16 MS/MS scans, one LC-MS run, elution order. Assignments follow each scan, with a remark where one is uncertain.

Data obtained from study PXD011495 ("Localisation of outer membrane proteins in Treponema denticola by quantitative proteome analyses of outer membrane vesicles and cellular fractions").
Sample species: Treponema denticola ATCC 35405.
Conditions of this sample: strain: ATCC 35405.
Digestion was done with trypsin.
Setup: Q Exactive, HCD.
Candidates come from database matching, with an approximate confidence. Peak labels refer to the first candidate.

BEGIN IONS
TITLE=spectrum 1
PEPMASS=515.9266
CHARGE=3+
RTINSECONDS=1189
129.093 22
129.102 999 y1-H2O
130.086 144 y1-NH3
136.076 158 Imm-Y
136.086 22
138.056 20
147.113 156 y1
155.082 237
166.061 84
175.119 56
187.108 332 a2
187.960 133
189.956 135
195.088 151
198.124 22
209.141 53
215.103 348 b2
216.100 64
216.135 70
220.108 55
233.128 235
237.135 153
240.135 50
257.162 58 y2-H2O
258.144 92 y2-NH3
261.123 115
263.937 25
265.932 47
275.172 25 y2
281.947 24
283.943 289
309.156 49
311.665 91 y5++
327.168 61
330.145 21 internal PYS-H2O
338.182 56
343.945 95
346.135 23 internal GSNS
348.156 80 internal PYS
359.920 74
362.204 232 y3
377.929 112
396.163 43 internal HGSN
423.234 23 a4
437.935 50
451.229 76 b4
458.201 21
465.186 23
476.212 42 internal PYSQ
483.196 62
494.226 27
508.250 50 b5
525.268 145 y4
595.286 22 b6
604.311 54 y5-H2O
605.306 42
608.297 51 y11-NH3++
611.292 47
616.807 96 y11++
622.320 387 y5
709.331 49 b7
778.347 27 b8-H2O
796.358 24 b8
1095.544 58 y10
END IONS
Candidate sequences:
#1 AE[+14.0157]VHGSNSKPYSQK, probability 90%
Calculated monoisotopic mass: 1544.7583 Da
Precursor error: -0.2 ppm
Bonds covered: 12 of 13
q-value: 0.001
Protein's organism: Treponema denticola

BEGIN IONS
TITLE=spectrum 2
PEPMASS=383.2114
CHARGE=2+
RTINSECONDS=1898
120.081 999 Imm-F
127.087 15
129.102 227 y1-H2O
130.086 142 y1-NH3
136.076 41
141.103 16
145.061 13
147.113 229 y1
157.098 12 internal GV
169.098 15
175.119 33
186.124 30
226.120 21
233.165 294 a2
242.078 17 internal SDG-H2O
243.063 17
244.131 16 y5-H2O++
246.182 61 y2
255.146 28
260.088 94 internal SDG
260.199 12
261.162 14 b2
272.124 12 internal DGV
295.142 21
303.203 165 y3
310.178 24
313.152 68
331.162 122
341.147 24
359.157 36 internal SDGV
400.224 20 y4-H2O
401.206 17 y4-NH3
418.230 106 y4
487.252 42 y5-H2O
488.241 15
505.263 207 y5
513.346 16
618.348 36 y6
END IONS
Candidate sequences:
#1 FISDGVK, probability 99%
Calculated monoisotopic mass: 764.4069 Da
Precursor error: +1.8 ppm
Bonds covered: 6 of 6
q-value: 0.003
Protein's organism: Bos taurus

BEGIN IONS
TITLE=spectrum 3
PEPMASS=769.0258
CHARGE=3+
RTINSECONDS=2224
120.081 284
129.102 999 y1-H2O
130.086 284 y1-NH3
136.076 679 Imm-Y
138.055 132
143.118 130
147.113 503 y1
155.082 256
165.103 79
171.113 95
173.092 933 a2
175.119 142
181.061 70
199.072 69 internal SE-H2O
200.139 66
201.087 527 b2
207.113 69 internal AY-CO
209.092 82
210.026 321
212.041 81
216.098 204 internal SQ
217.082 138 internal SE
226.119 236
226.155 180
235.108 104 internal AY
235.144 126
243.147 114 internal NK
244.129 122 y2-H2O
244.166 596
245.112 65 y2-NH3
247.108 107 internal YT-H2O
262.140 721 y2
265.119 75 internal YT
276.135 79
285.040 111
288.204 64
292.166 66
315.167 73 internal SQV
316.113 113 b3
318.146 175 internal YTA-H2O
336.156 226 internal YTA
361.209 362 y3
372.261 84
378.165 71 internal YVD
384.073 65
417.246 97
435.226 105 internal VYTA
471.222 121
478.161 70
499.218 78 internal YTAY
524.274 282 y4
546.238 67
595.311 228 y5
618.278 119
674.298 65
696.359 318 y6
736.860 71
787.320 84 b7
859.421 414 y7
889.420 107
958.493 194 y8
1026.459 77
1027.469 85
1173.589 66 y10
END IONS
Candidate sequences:
#1 AEDDNKNKSESQVYTAYVDK picked at isotope +1, probability 90%
Calculated monoisotopic mass: 2303.0553 Da
Bonds covered: 12 of 19
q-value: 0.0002
Protein's organism: Treponema denticola

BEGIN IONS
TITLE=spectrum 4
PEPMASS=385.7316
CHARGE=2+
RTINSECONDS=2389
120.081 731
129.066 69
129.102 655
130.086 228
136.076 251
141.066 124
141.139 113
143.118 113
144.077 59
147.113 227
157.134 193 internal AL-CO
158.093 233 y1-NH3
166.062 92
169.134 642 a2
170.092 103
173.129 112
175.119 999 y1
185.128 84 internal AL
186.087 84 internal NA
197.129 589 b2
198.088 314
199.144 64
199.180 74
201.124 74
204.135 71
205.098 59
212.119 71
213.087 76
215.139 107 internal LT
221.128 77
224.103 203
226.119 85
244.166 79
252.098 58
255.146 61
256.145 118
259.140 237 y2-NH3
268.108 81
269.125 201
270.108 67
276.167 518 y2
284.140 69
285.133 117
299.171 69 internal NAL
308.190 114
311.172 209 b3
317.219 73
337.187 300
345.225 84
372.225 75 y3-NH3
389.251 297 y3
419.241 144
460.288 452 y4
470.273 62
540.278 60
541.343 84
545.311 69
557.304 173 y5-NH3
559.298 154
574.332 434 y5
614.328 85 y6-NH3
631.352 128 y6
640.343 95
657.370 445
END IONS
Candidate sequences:
#1 [+26.0157]-LGNALTR, probability 85%
#2 other, probability 15%
Calculated monoisotopic mass: 769.4446 Da
Precursor error: +5.2 ppm
Bonds covered: 6 of 6
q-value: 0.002
Protein's organism: Treponema denticola

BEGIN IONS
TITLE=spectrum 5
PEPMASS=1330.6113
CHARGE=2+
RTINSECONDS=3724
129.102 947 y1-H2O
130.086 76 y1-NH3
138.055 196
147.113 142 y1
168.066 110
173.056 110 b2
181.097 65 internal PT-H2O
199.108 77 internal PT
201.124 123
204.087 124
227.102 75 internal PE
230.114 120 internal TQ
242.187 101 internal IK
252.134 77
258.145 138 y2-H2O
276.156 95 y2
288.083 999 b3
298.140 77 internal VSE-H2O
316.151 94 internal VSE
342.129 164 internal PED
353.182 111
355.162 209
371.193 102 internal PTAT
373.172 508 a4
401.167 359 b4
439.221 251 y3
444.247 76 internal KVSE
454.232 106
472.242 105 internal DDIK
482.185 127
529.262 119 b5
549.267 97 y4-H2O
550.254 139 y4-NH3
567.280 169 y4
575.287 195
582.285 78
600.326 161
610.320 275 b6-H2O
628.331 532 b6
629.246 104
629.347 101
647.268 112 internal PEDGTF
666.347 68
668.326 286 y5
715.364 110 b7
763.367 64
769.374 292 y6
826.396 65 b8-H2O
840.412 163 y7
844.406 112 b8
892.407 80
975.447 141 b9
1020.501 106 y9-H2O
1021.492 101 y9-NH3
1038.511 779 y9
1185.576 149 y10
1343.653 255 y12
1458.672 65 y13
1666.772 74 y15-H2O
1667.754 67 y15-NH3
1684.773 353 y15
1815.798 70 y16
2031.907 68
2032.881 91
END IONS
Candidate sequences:
#1 GDDIKVSEMPEDGTFPTATTQYEK picked at isotope +1, probability 99%
Calculated monoisotopic mass: 2658.2007 Da
Bonds covered: 19 of 23
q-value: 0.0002
Protein's organism: Treponema denticola

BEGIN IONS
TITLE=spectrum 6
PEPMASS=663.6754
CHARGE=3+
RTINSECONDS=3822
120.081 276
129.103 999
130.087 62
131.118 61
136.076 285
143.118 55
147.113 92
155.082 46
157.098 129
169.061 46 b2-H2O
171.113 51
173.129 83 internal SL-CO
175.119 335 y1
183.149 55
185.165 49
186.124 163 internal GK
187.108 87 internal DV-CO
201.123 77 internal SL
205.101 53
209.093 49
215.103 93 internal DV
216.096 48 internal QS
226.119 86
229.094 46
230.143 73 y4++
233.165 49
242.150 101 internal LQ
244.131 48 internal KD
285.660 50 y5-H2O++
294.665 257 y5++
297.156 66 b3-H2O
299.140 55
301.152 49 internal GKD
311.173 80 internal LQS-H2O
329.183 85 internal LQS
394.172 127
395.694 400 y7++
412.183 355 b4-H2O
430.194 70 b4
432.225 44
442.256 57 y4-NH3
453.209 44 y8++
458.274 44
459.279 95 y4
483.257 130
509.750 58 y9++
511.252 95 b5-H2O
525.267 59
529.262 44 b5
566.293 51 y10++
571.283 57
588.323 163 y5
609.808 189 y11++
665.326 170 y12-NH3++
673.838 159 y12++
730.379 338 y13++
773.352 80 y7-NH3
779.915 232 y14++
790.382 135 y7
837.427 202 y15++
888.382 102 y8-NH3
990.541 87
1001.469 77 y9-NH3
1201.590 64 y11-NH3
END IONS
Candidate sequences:
#1 EGKDVLQSLLDSDEGARR picked at isotope +1, probability 99%
Calculated monoisotopic mass: 1986.9970 Da
Bonds covered: 12 of 17
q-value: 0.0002
Protein's organism: Treponema denticola

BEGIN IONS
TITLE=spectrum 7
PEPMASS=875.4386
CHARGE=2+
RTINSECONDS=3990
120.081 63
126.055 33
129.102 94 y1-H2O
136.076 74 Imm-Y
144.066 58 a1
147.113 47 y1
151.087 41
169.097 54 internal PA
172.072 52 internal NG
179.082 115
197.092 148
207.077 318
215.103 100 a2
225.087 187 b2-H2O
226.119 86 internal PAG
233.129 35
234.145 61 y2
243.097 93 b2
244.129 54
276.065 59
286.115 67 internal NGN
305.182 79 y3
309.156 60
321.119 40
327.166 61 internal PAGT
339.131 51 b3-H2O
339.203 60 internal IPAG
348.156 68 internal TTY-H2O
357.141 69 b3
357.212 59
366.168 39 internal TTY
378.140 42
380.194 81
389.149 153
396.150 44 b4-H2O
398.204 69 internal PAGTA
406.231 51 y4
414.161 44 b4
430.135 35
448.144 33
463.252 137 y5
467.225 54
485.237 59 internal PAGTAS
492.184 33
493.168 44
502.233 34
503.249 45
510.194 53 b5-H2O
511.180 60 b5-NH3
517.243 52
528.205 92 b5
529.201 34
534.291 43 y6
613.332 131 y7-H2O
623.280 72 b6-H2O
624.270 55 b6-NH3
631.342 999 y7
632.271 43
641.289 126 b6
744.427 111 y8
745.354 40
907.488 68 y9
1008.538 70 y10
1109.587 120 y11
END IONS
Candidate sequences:
#1 [+42.0106]-EANGNITTYIPAGTASK, probability 60%
#2 other, probability 40%

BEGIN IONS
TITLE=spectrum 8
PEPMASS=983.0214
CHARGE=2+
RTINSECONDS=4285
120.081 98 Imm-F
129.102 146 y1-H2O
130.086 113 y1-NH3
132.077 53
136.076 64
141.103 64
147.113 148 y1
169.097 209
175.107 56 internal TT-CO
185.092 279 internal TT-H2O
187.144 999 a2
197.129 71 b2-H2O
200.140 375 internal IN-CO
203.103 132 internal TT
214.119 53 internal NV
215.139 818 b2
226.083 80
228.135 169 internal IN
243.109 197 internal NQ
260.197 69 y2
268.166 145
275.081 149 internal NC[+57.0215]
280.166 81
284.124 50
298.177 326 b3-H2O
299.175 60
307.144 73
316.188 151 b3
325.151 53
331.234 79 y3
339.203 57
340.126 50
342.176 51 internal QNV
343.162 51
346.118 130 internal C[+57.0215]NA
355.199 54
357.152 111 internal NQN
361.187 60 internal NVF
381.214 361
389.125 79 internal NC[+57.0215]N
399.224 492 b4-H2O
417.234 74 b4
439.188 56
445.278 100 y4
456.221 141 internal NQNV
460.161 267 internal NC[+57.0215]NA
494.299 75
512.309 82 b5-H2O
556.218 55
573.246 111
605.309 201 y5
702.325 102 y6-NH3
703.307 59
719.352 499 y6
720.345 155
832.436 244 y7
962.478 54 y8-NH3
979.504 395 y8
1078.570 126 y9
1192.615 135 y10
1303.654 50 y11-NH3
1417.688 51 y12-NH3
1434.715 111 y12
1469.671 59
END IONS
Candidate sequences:
#1 TITTINQNVFINC[+57.0215]NAIK picked at isotope +1, probability 99%
Calculated monoisotopic mass: 1963.0197 Da
Bonds covered: 14 of 16
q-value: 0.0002
Protein's organism: Treponema denticola

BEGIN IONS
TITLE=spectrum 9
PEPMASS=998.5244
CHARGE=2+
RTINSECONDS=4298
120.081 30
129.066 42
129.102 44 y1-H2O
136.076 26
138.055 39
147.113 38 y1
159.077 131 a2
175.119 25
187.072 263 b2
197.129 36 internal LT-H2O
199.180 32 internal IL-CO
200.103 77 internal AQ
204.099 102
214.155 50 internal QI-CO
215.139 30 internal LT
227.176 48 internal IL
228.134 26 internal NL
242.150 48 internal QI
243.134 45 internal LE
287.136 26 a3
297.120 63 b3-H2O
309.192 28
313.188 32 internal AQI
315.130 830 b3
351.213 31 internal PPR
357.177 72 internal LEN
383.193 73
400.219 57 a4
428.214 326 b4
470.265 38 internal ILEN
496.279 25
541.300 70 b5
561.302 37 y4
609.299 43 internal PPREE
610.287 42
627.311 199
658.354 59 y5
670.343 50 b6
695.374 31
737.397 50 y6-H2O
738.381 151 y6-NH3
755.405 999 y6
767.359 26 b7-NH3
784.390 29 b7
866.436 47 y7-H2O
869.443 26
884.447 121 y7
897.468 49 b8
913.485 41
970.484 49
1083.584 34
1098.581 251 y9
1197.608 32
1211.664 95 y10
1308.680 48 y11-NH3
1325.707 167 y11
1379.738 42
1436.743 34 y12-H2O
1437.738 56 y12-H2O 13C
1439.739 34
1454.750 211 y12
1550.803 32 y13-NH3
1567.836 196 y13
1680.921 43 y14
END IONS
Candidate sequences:
#1 DAQILENLTLEPPREEK picked at isotope +1, probability 99%
Calculated monoisotopic mass: 1994.0320 Da
Bonds covered: 12 of 16
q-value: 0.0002
Protein's organism: Treponema denticola

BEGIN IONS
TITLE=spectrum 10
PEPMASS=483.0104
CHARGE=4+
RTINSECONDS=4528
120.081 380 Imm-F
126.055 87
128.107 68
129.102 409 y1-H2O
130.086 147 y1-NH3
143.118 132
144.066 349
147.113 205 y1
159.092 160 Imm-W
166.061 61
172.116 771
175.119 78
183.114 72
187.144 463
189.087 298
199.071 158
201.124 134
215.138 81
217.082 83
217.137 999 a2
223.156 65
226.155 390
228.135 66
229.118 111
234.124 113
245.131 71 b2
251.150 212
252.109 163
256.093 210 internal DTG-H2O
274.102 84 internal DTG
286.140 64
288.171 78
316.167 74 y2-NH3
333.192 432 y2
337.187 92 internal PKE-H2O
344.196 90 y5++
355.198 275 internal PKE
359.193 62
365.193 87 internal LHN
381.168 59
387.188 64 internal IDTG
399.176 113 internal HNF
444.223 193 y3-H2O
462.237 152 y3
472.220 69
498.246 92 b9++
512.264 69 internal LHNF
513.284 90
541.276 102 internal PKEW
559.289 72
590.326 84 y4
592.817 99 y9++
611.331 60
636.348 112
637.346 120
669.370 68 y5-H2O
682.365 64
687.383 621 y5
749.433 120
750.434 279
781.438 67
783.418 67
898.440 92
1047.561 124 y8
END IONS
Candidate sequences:
#1 MIDTGILHNFVPKEWK picked at isotope +1, probability 99%
Calculated monoisotopic mass: 1927.0026 Da
Bonds covered: 9 of 15
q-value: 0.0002
Protein's organism: Treponema denticola

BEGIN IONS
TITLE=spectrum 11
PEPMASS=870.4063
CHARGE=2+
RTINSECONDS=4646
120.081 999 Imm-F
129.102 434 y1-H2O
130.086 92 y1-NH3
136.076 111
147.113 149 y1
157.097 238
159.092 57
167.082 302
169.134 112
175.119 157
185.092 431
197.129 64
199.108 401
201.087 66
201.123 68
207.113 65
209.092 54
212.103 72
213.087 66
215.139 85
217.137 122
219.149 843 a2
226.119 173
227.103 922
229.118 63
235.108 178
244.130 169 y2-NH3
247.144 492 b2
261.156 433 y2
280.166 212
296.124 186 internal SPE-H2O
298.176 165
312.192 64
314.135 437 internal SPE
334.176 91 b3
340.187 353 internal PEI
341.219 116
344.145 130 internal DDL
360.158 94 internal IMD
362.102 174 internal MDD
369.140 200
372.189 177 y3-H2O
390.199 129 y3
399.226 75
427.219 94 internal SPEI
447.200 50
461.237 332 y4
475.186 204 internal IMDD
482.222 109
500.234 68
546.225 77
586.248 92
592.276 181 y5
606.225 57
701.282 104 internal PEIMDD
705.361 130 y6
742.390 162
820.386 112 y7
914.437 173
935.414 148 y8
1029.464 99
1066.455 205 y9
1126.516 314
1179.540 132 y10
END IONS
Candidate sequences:
#1 VFSPEIMDDLMAENK picked at isotope +1, probability 99%
Calculated monoisotopic mass: 1737.7954 Da
Bonds covered: 12 of 14
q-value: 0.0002
Protein's organism: Treponema denticola

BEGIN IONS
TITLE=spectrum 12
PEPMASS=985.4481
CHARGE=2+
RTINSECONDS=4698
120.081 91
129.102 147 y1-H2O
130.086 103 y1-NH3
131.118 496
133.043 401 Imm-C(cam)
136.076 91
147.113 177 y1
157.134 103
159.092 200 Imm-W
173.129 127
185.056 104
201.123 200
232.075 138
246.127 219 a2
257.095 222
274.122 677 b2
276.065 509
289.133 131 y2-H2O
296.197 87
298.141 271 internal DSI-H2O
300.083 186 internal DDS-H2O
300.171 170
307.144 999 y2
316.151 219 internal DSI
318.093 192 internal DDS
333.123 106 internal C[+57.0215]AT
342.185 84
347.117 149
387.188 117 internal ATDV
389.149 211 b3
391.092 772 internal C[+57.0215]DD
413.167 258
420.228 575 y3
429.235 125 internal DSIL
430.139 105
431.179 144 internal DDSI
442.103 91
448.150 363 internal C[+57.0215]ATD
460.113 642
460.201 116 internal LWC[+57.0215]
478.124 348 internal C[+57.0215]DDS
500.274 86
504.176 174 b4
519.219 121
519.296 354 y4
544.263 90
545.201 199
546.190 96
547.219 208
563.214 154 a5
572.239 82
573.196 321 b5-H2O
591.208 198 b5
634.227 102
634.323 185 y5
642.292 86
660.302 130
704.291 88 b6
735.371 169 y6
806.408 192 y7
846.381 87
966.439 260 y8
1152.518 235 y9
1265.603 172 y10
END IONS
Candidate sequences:
#1 IC[+57.0215]DDSILWC[+57.0215]ATDVLC[+57.0215]K picked at isotope +1, probability 99%
Calculated monoisotopic mass: 1967.8791 Da
Bonds covered: 14 of 15
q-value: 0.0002
Protein's organism: Treponema denticola

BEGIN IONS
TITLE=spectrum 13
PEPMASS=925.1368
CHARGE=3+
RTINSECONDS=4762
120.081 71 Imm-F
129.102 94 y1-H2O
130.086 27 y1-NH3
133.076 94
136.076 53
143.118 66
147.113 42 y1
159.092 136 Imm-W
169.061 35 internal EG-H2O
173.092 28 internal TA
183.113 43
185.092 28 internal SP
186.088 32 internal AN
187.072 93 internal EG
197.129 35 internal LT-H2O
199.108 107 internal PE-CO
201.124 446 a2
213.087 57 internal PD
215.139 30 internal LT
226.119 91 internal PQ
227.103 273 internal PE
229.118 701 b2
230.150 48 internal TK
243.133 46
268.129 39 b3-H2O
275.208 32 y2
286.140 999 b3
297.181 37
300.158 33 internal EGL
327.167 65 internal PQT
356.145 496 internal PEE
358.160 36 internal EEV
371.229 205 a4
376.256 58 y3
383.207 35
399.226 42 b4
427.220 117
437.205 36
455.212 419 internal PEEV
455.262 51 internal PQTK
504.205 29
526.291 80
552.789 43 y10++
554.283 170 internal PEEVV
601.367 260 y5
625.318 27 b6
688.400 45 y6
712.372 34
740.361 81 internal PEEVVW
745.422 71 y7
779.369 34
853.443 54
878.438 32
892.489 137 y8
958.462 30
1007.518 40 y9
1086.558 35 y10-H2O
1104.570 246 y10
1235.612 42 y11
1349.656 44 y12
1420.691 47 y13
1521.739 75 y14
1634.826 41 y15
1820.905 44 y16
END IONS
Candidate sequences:
#1 VEGLPEEVVWLTANMPDFGSPQTKK picked at isotope +1, probability 99%
Calculated monoisotopic mass: 2771.3840 Da
Bonds covered: 19 of 24
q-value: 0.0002
Protein's organism: Treponema denticola

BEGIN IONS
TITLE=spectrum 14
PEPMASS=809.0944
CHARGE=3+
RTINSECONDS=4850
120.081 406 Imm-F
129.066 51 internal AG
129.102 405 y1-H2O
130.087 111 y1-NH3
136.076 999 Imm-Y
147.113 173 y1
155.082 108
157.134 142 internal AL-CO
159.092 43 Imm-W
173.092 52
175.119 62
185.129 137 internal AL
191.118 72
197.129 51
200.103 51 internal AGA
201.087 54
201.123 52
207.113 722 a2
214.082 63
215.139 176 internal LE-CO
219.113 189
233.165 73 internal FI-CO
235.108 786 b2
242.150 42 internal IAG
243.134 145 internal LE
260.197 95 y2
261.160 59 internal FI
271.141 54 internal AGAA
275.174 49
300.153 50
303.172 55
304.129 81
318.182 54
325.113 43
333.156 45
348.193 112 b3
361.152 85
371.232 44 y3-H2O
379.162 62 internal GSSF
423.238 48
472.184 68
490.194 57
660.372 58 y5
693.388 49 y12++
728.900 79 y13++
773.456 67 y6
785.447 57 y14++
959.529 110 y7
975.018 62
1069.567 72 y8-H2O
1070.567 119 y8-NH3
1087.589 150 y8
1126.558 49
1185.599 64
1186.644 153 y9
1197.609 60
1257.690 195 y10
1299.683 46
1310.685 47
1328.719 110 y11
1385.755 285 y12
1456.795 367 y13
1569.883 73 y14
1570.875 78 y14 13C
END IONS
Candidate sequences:
#1 YALEGSSFIAGAAVQWLRDELK picked at isotope +1, probability 99%
Calculated monoisotopic mass: 2423.2485 Da
Bonds covered: 14 of 21
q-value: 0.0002
Protein's organism: Treponema denticola

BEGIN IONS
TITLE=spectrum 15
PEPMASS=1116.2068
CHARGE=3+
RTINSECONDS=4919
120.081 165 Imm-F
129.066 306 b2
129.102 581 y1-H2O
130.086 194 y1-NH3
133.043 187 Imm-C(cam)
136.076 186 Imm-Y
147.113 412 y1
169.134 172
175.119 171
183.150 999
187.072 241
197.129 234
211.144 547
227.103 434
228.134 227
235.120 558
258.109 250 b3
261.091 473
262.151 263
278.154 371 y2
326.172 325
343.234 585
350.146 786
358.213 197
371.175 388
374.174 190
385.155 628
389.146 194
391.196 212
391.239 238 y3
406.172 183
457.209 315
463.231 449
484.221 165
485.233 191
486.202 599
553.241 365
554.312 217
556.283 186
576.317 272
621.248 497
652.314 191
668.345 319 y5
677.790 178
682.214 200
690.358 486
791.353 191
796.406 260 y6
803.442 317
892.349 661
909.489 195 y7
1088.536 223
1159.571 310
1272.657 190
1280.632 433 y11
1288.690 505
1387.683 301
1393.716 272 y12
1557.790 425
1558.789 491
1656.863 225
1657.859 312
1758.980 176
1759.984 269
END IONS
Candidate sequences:
#1 AGEPLC[+57.0215]DGSFDPHDILNILGENALQNYLMK picked at isotope +2, probability 90%
Calculated monoisotopic mass: 3343.5853 Da
Bonds covered: 10 of 29
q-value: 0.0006
Protein's organism: Treponema denticola

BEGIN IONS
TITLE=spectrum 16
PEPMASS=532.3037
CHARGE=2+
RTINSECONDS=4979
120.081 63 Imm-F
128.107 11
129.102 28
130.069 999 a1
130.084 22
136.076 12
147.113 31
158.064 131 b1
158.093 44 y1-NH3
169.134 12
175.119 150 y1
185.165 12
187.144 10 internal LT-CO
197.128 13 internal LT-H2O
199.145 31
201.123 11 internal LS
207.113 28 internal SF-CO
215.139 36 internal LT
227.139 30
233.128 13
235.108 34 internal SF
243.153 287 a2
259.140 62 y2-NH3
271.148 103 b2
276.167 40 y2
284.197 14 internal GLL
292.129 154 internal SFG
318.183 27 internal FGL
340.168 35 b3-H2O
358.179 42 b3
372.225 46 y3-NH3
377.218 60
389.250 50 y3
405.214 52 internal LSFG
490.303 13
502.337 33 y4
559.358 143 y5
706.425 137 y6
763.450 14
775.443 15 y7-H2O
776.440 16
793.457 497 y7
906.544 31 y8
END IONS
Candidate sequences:
#1 [+26.0157]-MLSFGLLTR, probability 90%
Calculated monoisotopic mass: 1062.5896 Da
Precursor error: +3.1 ppm
Bonds covered: 8 of 8
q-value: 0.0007
Protein's organism: Treponema denticola